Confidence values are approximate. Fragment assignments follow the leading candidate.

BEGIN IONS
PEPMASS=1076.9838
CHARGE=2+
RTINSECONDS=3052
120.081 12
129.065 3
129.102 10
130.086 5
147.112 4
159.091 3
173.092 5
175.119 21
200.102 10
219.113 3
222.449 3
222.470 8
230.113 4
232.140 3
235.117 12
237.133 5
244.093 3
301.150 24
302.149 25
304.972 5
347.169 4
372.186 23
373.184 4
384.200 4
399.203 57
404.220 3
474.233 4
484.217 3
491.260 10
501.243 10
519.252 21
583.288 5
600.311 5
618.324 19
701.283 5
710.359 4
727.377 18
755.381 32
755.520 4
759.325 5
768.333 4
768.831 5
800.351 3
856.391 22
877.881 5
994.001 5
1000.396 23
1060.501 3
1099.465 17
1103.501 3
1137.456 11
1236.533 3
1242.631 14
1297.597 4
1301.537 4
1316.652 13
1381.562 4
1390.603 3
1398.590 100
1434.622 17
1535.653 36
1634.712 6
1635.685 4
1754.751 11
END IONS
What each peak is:
302.149  y2 +PW
399.203  y3 +P
856.391  y7
1099.465  y9 +QD
1301.537  y11 +SD
1398.590  y12 +P
1535.653  y13 +H
768.333  y13++
1634.712  y14 +V
173.092  b2 +TA
301.150  b3 +Q
372.186  b4 +A
519.252  b5 +F
618.324  b6 +V
755.381  b7 +H
1297.597  b12
1754.751  b16
877.881  b16++
1381.562  y12-NH3
759.325  y13-H2O++
501.243  b5-H2O
600.311  b6-H2O
491.260  a5
200.102  internal AQ
219.113  internal AF
235.117  internal HP
237.133  internal VH
244.093  internal DQ
347.169  internal QAF
384.200  internal FVH
120.081  Imm-F
159.091  Imm-W
768.831  y13++ M+1
Candidates, best first:
* TAQAFVHPSDQDEGRDPPW [0.99]
Modifications: none | Precursor mass error: -3.7 ppm | Bond coverage: 11 of 18 | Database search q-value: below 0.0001 | From protein: tRNA (guanine(6)-N(2))-methyltransferase THUMP3 (Thumpd3, P97770) | Location: 487-505 | Species: Mus musculus

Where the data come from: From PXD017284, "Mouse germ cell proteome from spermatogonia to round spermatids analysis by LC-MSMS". Species of origin: Mus musculus. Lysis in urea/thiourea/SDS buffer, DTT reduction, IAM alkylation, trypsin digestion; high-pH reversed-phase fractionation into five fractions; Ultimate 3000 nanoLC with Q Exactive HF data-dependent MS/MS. Recorded for this sample: material: male germ cells; time: round spermatids; fraction: fraction 1. Enzyme used for proteolysis: trypsin. Instrument used: Q Exactive HF. Fragmentation used: HCD.